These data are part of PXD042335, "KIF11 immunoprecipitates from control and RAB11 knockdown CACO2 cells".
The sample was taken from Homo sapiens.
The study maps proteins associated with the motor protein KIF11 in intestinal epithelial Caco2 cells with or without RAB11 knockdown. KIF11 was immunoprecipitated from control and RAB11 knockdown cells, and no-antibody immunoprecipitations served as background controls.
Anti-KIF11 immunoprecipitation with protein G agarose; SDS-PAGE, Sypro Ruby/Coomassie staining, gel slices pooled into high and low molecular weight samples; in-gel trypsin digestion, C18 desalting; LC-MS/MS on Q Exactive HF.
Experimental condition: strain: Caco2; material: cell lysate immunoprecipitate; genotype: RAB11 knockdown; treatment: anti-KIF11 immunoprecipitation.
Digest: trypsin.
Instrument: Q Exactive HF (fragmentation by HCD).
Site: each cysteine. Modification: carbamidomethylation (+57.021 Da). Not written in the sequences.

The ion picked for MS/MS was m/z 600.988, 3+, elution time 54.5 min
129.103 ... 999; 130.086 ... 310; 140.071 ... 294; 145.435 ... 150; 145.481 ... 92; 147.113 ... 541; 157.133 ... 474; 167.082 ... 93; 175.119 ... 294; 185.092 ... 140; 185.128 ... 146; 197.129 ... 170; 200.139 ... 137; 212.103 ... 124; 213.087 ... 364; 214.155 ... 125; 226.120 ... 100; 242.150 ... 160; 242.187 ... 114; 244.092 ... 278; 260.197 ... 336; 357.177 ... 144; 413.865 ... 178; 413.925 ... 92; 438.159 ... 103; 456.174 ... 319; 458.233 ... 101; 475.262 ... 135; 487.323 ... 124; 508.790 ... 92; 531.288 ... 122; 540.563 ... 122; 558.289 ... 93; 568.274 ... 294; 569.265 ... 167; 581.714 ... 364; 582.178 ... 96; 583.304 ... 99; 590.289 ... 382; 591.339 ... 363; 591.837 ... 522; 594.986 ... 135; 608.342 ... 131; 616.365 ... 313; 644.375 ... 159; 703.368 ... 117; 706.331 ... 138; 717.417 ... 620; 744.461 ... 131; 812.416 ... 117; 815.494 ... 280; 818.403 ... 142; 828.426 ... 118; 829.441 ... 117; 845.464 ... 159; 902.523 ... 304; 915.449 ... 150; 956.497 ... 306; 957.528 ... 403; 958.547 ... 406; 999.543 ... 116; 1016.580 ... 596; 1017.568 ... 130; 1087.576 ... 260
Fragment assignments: 129.103 y1-H2O; 130.086 y1-NH3; 147.113 y1; 212.103 b2-H2O; 213.087 b2-NH3; 242.187 y2-H2O; 260.197 y2; 357.177 int ENL; 456.174 b4-NH3; 487.323 y4; 568.274 b5-H2O; 569.265 b5-NH3; 594.986 prec-H2O(3+); 608.342 y10(2+); 616.365 y5; 706.331 b12-NH3(2+); 717.417 y6; 828.426 b7; 845.464 y7; 956.497 b8; 1087.576 y9
First choice: QTENLKNQQTENLLK
Confidence: very strong
Also possible: none close
Mods: none | Elemental formula: C75H129N23O28 | Calculated mass: 1799.9377 Da | Explained intensity: 41% | Cleavages seen: 9 of 14 | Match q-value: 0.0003 | From protein: Protein FAM83B (FAM83B, Q5T0W9) | Protein positions: 647-661 | Precursor neutral mass: 1799.942 Da | Residues whose order the peaks leave open: Q1-L5, N12-L13